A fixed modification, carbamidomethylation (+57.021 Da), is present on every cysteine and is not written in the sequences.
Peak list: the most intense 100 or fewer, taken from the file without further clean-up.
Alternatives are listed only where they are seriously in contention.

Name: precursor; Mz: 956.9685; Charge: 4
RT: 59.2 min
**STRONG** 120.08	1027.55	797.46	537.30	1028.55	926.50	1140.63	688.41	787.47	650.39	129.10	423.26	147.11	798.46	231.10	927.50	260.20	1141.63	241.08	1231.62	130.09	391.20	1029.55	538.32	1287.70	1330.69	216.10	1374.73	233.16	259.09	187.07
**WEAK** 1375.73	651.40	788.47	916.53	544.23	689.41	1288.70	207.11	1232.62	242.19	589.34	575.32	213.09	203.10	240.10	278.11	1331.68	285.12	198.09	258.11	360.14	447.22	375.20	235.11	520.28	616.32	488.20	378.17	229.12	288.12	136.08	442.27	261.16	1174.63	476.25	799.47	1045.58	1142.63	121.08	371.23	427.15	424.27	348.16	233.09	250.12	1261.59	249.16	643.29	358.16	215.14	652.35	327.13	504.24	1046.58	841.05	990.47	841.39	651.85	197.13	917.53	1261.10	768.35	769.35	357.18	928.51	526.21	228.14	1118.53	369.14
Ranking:
- LKEAFVVEEEGVGETMTEEQSQSFLTEFINYIK	almost certain
Chemical formula: C171H262N38O59S
Error: +1.5 ppm
Matched intensity: 87%
Cleavages seen: 19 of 32
Measured neutral mass: 3823.845 Da
Fragment assignments: imm F = 120.08, imm F 13C = 121.08, y1-H2O+ = 129.10, y1-NH3+ = 130.09, imm Y = 136.08, y1+ = 147.11, internal-EG = 187.07, internal-LT-H2O = 197.13, internal-QS-H2O = 198.09, internal-ET-CO = 203.10, internal-SF-CO = 207.11, internal-ET-H2O = 213.09, internal-LT = 215.14, internal-QS = 216.10, internal-IN = 228.14, internal-VE = 229.12, internal-ET = 231.10, internal-TM = 233.09, internal-FL-CO = 233.16, internal-SF = 235.11, internal-EQ-H2O = 240.10, internal-EE-H2O = 241.08, b2+ = 242.19, internal-NY-CO = 250.12, internal-EQ = 258.11, internal-EE = 259.09, y2+ = 260.20, internal-FL = 261.16, internal-NY = 278.11, internal-GET = 288.12, internal-EAF = 348.16, internal-VEE = 358.16, internal-TEE = 360.14, b3+ = 371.23, internal-FIN = 375.20, internal-TEF = 378.17, internal-INY = 391.20, y3+ = 423.26, y3+ 13C = 424.27, b4+ = 442.27, internal-EAFV = 447.22, internal-KEAF = 476.25, internal-TEEQ = 488.20, y4-NH3+ = 520.28, y4+ = 537.30, b5+ = 589.34, b11++ = 616.32, y5+ = 650.39, y5+ 13C = 651.40, b6+ = 688.41, b6+ 13C = 689.41, b7+ = 787.47, b7+ 13C = 788.47, y6+ = 797.46, y6+ 13C = 798.46, y6+ 13C2 = 799.47, y7+ = 926.50, y7+ 13C = 927.50, y7+ 13C2 = 928.51, y8+ = 1027.55, y8+ 13C = 1028.55, y8+ 13C2 = 1029.55, y9+ = 1140.63, y9+ 13C = 1141.63, y9+ 13C2 = 1142.63, b11+ = 1231.62, b11+ 13C = 1232.62, y10+ = 1287.70, y10+ 13C = 1288.70, b12+ = 1330.69, b12+ 13C = 1331.68, y11+ = 1374.73, y11+ 13C = 1375.73

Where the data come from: Sample origin: Homo sapiens. Protein digestion was performed with trypsin. Fragmentation: HCD.